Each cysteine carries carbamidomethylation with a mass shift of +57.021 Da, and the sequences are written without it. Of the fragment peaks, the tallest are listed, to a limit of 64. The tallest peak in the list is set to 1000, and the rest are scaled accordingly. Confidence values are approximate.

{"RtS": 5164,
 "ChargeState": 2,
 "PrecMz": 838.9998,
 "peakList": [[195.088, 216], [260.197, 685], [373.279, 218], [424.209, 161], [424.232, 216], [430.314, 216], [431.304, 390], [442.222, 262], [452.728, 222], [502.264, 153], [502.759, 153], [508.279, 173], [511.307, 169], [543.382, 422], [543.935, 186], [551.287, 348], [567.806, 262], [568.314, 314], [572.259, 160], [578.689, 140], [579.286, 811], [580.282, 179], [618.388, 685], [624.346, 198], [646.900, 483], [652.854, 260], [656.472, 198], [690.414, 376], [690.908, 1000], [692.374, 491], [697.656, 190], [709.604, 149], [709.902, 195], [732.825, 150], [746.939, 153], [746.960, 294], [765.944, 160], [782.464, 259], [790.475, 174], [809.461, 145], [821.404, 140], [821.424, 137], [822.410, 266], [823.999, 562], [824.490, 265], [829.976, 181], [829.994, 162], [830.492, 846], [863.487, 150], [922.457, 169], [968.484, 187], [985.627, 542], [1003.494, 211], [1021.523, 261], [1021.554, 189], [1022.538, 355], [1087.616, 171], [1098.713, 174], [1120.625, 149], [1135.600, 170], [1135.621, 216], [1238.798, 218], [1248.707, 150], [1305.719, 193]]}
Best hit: (+26)-SALSGHLETVILGLLK (prob. 0.80); alternatively anything else (prob. 0.20)
Assigned peaks: {"int GH": 195.088, "y2": 260.197, "y3": 373.279, "b5": 442.222, "b9-H2O++": 452.728, "b10-H2O++": 502.264, "y5": 543.382, "b11++": 567.806, "b6": 579.286, "y11++": 618.388, "b12++": 624.346, "y12++": 646.900, "b13++": 652.854, "y6": 656.472, "y13++": 690.414, "b7": 692.374, "y14++": 746.960, "b15++": 765.944, "y15++": 782.464, "b8": 821.424, "precursor-H2O++": 829.994, "precursor-NH3++": 830.492, "b9": 922.457, "y9": 985.627, "b10": 1021.523, "y10": 1098.713}

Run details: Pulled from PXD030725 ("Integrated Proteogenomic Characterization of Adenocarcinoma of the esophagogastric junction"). The sample derives from Homo sapiens. Sample conditions: material: esophagogastric junction tissue. Digestion: trypsin. Instrument = autoflex.